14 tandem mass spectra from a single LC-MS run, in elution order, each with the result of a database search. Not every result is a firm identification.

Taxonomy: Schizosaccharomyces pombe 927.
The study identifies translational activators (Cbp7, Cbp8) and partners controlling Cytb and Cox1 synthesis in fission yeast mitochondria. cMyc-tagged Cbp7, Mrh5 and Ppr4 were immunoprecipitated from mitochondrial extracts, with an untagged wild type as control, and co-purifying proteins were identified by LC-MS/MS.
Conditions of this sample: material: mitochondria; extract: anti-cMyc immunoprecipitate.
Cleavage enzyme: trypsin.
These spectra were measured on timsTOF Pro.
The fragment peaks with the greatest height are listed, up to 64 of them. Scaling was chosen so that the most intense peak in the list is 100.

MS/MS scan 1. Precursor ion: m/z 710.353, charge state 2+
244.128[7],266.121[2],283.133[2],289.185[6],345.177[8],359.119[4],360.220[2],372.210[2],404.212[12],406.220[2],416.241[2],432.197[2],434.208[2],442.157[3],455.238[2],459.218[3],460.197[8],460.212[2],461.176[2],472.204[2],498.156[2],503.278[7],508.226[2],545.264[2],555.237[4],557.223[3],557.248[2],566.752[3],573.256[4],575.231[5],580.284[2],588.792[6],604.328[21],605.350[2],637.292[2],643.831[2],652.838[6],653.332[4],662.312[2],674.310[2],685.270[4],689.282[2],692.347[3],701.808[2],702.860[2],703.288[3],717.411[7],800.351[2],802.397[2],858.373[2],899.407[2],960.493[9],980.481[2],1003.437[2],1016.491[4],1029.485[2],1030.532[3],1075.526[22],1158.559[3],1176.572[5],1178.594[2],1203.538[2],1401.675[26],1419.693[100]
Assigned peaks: 289.185 (y3 +AAK) | 404.212 (y4 +D) | 503.278 (y5 +V) | 604.328 (y6 +T) | 717.411 (y7 +I) | 960.493 (y9 +DQ) | 1075.526 (y10 +N[Deamidated]) | 1176.572 (y11 +T) | 588.792 (y11(2+)) | 652.838 (y12(2+) +K) | 244.128 (b2 +DK) | 345.177 (b3 +T) | 460.197 (b4 +N[Deamidated]) | 575.231 (b5 +D) | 703.288 (b6 +Q) | 459.218 (b8(2+) +IT) | 1016.491 (b9 +V) | 637.292 (b12(2+) +DAA) | 1158.559 (y11-18) | 580.284 (y11-17(2+)) | 643.831 (y12-18(2+)) | 557.223 (b5-18) | 685.270 (b6-18) | 899.407 (b8-18) | 557.248 (b10-18(2+)) | 1419.693 (parent) | 359.119 (internal-N[Deamidated]DQ) | 472.204 (internal-N[Deamidated]DQI)
First choice: DKTN[Deamidated]DQITVDAAK
Probability: 0.99

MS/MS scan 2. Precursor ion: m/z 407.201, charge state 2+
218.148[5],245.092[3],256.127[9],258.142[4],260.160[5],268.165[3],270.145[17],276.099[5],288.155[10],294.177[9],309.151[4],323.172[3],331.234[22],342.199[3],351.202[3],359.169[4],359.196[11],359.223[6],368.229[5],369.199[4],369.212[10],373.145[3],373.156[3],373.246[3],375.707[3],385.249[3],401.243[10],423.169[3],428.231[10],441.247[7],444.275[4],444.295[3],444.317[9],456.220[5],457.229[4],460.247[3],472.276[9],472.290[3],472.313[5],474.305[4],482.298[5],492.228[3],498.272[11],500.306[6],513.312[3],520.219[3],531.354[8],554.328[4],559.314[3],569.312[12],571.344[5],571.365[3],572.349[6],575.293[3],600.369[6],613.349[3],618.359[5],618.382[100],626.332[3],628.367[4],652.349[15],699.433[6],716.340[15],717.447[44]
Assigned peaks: 294.177 (y2 +FK) | 441.247 (y3 +F) | 498.272 (y4 +G) | 569.312 (y5 +A) | 716.340 (y6 +M[Oxidation]) | 245.092 (b2 +PM[Oxidation]) | 373.156 (b4 +AG) | 520.219 (b5 +F) | 456.220 (b5-64) | 492.228 (a5)
First choice: PM[Oxidation]AGFFK
Probability: 0.70

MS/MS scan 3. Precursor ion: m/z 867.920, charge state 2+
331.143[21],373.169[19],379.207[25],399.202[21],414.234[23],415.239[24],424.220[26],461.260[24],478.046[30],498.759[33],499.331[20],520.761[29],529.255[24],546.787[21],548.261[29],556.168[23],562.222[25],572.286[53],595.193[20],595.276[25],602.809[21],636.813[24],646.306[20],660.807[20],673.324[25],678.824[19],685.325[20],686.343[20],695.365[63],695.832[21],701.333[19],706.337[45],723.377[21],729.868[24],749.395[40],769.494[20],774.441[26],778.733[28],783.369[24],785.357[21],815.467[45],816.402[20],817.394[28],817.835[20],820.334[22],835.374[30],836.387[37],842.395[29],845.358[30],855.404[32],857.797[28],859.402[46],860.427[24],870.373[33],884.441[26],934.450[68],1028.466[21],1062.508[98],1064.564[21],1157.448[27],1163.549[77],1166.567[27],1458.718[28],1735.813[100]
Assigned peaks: 548.261 (y5) | 706.337 (y7 +AS) | 835.374 (y8 +E) | 934.450 (y9 +V) | 1062.508 (y10 +Q) | 1163.549 (y11 +T) | 646.306 (y12(2+) +Q) | 331.143 (b3 +MQA) | 572.286 (b5 +LQ) | 673.324 (b6 +T) | 1458.718 (y14-17) | 729.868 (y14-17(2+)) | 783.369 (b7-18) | 859.402 (parent-17(2+)) | 414.234 (internal-ALQT)
First choice: MQALQTQVEASTNN[Deamidated]AK
Probability: 0.20
Other candidates: MQALQTQVEASTN[Deamidated]NAK - 0.15
The site of the modification is ambiguous.

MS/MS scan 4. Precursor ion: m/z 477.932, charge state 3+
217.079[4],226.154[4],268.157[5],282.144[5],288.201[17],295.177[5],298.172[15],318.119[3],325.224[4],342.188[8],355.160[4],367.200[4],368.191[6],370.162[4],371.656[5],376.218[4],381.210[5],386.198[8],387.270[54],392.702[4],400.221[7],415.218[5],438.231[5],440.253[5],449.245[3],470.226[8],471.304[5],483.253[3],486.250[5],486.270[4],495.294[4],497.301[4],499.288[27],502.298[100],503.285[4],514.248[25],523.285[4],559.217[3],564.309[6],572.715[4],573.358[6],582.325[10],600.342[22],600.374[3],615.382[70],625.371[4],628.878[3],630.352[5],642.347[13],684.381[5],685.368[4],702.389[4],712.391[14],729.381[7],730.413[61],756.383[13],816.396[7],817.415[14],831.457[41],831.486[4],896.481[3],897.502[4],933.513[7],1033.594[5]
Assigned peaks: 288.201 (y2 +LR) | 387.270 (y3 +V) | 502.298 (y4 +D) | 615.382 (y5 +L) | 730.413 (y6 +D) | 831.457 (y7 +T) | 400.221 (b4) | 499.288 (b5 +V) | 600.342 (b6 +T) | 816.396 (b8 +TD) | 712.391 (y6-18) | 582.325 (b6-18) | 342.188 (b7-18(2+)) | 514.248 (b10-17(2+)) | 226.154 (internal-KP) | 325.224 (internal-KPV)
First choice: SSKPVTTDLDVLR as its M+1 isotope
Probability: 0.99

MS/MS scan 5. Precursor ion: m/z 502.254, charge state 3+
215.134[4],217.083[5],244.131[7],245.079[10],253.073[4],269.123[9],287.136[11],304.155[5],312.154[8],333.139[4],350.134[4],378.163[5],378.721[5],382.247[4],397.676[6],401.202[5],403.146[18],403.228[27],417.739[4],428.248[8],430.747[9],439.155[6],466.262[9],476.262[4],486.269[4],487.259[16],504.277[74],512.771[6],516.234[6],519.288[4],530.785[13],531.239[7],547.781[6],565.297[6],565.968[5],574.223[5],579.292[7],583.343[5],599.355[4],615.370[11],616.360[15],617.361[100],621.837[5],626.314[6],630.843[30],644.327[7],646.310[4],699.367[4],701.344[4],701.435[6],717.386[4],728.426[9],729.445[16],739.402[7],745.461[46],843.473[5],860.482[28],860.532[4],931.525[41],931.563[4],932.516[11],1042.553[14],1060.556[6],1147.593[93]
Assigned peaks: 403.228 (y3 +VER) | 504.277 (y4 +T) | 617.361 (y5 +L) | 745.461 (y6 +K) | 860.482 (y7 +D) | 430.747 (y7(2+)) | 931.525 (y8 +A) | 466.262 (y8(2+)) | 1060.556 (y9 +E) | 530.785 (y9(2+)) | 1147.593 (y10 +S) | 630.843 (y11(2+) +L) | 245.079 (b2 +DE) | 287.136 (y2-17) | 486.269 (y4-18) | 487.259 (y4-17) | 244.131 (y4-17(2+)) | 599.355 (y5-18) | 728.426 (y6-17) | 843.473 (y7-17) | 1042.553 (y9-18) | 565.297 (y10-18(2+)) | 621.837 (y11-18(2+)) | 217.083 (a2) | 401.202 (internal-LSEA) | 403.146 (internal-SEAD) | 428.248 (internal-ADKL)
First choice: DELSEADKLTVER
Probability: 0.99

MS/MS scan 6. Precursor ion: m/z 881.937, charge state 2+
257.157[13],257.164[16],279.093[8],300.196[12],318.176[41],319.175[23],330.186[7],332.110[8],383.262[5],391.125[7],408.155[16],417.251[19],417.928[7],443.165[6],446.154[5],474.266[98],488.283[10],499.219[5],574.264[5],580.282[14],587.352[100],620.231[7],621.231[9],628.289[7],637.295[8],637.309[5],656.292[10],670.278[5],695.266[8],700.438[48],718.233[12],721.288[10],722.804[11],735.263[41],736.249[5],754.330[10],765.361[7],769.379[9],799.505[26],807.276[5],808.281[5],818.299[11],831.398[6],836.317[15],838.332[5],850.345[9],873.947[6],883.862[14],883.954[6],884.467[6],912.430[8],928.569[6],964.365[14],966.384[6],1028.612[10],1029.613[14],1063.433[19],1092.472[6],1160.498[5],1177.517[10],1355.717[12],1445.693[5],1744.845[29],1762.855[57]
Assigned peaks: 318.176 (y4) | 417.251 (y5 +V) | 474.266 (y6 +G) | 587.352 (y7 +I) | 700.438 (y8 +I) | 799.505 (y9 +V) | 1028.612 (y11 +TQ) | 1355.717 (y14 +PDD) | 257.164 (b2 +KQ) | 408.155 (b3 +C[Trioxidation]) | 620.231 (b5 +PD) | 735.263 (b6 +D) | 836.317 (b7 +T) | 964.365 (b8 +Q) | 1063.433 (b9 +V) | 1445.693 (b13) | 391.125 (b3-17) | 718.233 (b6-17) | 818.299 (b7-18) | 1762.855 (parent) | 332.110 (internal-DDT) | 656.292 (internal-PDDTQV)
First choice: KQC[Trioxidation]PDDTQVIIGVGGGK
Probability: 0.85

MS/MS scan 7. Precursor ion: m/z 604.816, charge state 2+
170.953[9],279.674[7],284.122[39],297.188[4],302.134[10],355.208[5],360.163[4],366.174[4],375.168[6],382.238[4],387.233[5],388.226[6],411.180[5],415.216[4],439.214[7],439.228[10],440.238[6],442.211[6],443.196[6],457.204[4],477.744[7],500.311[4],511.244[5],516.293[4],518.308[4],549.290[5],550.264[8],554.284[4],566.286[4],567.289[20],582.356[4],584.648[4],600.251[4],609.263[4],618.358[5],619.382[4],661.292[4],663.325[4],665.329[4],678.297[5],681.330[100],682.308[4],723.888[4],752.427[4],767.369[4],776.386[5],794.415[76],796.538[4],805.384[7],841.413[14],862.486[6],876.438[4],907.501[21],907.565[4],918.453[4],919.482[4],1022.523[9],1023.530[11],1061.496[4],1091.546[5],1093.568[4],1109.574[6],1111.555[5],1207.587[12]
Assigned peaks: 439.228 (y3 +YTR) | 567.289 (y4 +Q) | 681.330 (y5 +N) | 794.415 (y6 +L) | 907.501 (y7 +L) | 1022.523 (y8 +N[Deamidated]) | 1109.574 (y9 +S) | 302.134 (b3 +VSN[Deamidated]) | 415.216 (b4 +L) | 550.264 (y4-17) | 663.325 (y5-18) | 1091.546 (y9-18) | 284.122 (b3-18)
First choice: VSN[Deamidated]LLNQYTR
Probability: 0.99

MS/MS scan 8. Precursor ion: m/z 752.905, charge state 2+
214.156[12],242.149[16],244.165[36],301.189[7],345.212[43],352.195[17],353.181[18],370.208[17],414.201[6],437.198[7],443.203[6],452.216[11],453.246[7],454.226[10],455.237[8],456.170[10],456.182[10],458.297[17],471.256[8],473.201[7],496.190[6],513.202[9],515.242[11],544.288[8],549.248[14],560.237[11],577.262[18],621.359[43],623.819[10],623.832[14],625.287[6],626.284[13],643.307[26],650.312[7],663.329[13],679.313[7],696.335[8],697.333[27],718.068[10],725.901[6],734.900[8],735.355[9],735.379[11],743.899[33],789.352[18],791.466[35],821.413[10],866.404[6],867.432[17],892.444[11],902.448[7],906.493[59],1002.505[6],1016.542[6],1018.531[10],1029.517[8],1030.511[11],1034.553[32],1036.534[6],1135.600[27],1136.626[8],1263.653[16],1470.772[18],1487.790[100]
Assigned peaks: 244.165 (y2 +PK) | 345.212 (y3 +T) | 458.297 (y4 +I) | 621.359 (y5 +Y) | 791.466 (y7 +GL) | 906.493 (y8 +N[Deamidated]) | 1034.553 (y9 +Q) | 1135.600 (y10 +T) | 1263.653 (y11 +Q) | 242.149 (b2 +QI) | 370.208 (b3 +Q) | 471.256 (b4 +T) | 1016.542 (y9-18) | 623.819 (y11-17(2+)) | 352.195 (b3-18) | 353.181 (b3-17) | 453.246 (b4-18) | 454.226 (b4-17) | 696.335 (b6-18) | 214.156 (a2) | 743.899 (parent-18(2+)) | 414.201 (internal-QN[Deamidated]GL) | 473.201 (internal-QTQN[Deamidated])
First choice: QIQTQN[Deamidated]GLYITPK
Probability: 0.99

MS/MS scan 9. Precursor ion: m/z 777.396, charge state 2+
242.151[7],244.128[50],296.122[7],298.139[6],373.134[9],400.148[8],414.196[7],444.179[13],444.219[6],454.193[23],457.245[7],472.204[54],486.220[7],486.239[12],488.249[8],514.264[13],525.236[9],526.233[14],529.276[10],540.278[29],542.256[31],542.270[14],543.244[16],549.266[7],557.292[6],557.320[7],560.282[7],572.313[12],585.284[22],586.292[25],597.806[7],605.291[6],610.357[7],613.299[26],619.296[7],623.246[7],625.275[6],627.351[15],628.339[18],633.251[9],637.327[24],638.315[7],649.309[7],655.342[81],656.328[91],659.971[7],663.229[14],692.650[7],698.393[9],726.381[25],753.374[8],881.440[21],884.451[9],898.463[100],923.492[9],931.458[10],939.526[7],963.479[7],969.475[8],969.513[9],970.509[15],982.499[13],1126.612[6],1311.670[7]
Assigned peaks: 244.128 (y2 +PQ) | 572.313 (y6) | 898.463 (y10) | 969.513 (y11 +A) | 373.134 (b4) | 472.204 (b5 +V) | 585.284 (b6 +I) | 656.328 (b7 +A) | 753.374 (b8 +P) | 881.440 (b10 +GA) | 982.499 (b11 +T) | 655.342 (y7-18) | 726.381 (y8-18) | 454.193 (b5-18) | 638.315 (b7-18) | 557.292 (a6) | 242.151 (internal-GAL) | 414.196 (internal-PGATS)
First choice: GAN[Deamidated]EVIAPGATSGALPQ
Probability: 0.95

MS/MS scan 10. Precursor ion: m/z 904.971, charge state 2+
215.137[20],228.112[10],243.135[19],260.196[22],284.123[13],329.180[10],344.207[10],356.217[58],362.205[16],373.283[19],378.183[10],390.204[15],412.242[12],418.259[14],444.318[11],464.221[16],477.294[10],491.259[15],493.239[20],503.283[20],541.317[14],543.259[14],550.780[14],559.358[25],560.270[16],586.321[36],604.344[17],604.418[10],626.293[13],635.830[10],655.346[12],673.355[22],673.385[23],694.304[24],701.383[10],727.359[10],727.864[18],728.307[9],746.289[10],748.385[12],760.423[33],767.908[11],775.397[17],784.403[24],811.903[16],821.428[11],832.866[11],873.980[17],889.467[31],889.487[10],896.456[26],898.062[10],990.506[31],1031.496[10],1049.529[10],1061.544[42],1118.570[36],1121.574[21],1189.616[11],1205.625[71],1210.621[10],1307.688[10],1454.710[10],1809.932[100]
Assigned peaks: 260.196 (y2 +LK) | 373.283 (y3 +I) | 444.318 (y4 +A) | 673.385 (y6 +NN[Deamidated]) | 760.423 (y7 +S) | 889.467 (y8 +E) | 990.506 (y9 +T) | 1061.544 (y10 +A) | 1118.570 (y11 +G) | 727.359 (y14(2+) +FTS) | 243.135 (b2 +EI) | 356.217 (b3 +I) | 503.283 (b4 +F) | 604.344 (b5 +T) | 748.385 (b7 +SG) | 1049.529 (b10 +ATE) | 550.780 (y11-18(2+)) | 775.397 (y15-17(2+)) | 586.321 (b5-18) | 673.355 (b6-18) | 1031.496 (b10-18) | 215.137 (a2) | 896.456 (parent-17(2+)) | 362.205 (internal-IFT) | 727.864 (y14(2+)+i)
First choice: EIIFTSGATESNN[Deamidated]AILK
Probability: 0.60
Other candidates: EIIFTSGATESN[Deamidated]NAILK - 0.40
The site of the modification is ambiguous.

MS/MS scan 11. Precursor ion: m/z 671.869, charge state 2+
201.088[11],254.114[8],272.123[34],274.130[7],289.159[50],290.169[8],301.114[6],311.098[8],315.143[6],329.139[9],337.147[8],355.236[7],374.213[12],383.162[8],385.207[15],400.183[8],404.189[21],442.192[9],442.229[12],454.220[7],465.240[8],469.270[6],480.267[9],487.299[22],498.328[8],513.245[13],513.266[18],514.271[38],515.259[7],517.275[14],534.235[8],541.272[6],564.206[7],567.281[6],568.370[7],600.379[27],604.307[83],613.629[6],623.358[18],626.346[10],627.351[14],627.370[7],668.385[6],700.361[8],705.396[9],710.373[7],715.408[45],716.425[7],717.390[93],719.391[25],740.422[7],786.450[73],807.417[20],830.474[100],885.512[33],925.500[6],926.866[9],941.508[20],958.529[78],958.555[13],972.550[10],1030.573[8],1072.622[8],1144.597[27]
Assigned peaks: 289.159 (y2 +NR) | 404.189 (y3 +N[Deamidated]) | 517.275 (y4 +L) | 604.307 (y5 +S) | 717.390 (y6 +L) | 830.474 (y7 +I) | 958.529 (y8 +Q) | 201.088 (b2 +AE) | 272.123 (b3 +A) | 385.207 (b4 +I) | 513.266 (b5 +Q) | 626.346 (b6 +I) | 700.361 (y6-17) | 941.508 (y8-17) | 627.351 (y11-18(2+)) | 254.114 (b3-18) | 355.236 (internal-IQI) | 442.229 (internal-EAIQ)
First choice: AEAIQILSLN[Deamidated]NR
Probability: 0.95
Other candidates: AEAIQILSLNN[Deamidated]R - 0.05
The site of the modification is ambiguous.

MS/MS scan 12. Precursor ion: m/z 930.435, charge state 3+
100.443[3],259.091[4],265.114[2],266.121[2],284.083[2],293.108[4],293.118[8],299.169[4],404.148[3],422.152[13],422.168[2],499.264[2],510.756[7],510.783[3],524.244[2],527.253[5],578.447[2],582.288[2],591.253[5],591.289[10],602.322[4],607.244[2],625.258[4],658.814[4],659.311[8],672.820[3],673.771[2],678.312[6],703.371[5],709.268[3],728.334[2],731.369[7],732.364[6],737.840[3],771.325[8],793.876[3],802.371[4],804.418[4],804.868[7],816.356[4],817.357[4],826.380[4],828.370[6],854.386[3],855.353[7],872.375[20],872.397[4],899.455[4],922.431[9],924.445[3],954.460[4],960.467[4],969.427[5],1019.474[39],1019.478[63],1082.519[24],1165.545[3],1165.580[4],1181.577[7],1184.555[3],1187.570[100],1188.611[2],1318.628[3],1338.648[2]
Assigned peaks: no ion series assigned
First choice: unknown

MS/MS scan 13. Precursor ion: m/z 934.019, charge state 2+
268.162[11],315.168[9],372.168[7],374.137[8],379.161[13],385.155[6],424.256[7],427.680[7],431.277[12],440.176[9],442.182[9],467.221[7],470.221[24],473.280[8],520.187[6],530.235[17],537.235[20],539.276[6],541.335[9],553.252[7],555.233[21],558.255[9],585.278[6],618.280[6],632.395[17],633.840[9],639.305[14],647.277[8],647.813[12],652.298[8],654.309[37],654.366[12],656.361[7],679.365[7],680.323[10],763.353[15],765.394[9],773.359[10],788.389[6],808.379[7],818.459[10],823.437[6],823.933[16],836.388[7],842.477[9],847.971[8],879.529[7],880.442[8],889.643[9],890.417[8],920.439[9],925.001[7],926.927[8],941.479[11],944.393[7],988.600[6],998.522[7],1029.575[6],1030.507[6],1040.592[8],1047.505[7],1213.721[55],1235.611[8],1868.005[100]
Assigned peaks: 632.395 (y6) | 988.600 (y10) | 1213.721 (y13 +PGA) | 555.233 (b6) | 654.309 (b7 +V) | 808.379 (b9 +PG) | 1235.611 (b14) | 379.161 (b4-18) | 537.235 (b6-18) | 925.001 (parent-18(2+)) | 268.162 (internal-AVP) | 470.221 (internal-PDSAV)
First choice: PSPDSAVPGAVGTVAIITSK
Probability: 0.80

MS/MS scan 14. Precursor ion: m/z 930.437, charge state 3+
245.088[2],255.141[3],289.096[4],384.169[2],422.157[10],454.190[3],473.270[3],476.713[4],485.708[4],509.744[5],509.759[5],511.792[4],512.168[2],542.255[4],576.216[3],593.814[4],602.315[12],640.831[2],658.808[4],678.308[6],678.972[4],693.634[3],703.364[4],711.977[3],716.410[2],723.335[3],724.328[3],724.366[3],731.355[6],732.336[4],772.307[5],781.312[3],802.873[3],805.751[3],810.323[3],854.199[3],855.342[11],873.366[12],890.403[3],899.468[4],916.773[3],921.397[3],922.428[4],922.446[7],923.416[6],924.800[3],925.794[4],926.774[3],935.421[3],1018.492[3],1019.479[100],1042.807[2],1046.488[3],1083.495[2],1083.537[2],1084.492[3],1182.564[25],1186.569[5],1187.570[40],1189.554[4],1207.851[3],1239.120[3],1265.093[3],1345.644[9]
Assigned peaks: 1018.492 (y10) | 509.744 (y10(2+)) | 1186.569 (y12 +PA) | 772.307 (b7) | 873.366 (b8 +T) | 1083.495 (b10 +PL) | 1182.564 (b11 +V) | 1345.644 (b12 +Y) | 855.342 (b8-18)
First choice: IN[Deamidated]ANNDETPLVYEEPAPPFSGQSNGK
Probability: 0.20
Other candidates: INANN[Deamidated]DETPLVYEEPAPPFSGQSNGK - 0.15; INAN[Deamidated]NDETPLVYEEPAPPFSGQSNGK - 0.15; INANNDETPLVYEEPAPPFSGQSN[Deamidated]GK - 0.05
The site of the modification is ambiguous.